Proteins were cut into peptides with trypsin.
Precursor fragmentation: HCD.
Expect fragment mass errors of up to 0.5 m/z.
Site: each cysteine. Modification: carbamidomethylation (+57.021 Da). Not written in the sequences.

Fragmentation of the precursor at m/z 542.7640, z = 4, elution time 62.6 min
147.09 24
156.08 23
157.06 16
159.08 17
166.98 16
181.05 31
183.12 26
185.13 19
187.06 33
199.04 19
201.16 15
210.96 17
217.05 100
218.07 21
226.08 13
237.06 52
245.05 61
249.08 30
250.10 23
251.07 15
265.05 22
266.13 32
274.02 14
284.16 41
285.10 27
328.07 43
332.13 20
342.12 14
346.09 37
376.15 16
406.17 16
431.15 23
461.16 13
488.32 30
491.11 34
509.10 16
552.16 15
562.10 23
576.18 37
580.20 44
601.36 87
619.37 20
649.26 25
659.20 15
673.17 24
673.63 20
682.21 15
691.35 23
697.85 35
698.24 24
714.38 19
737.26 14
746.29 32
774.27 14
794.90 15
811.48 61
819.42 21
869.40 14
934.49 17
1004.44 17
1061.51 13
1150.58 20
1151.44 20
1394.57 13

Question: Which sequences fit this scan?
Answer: DETYAPPPFSEDKFIFHK, 0.99

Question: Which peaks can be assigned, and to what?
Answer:
mz,ion
147.09,y1
284.16,y2
431.15,y3
691.35,y5
819.42,y6
934.49,y7
1150.58,y9
576.18,y9(2+)
1394.57,y11
697.85,y11(2+)
746.29,y12(2+)
794.90,y13(2+)
245.05,b2
346.09,b3
509.10,b4
580.20,b5
774.27,b7
869.40,b15(2+)
266.13,y2-H2O
328.07,b3-H2O
491.11,b4-H2O
562.10,b5-H2O
659.20,b6-H2O
217.05,a2
552.16,a5
649.26,y10(2+) or a6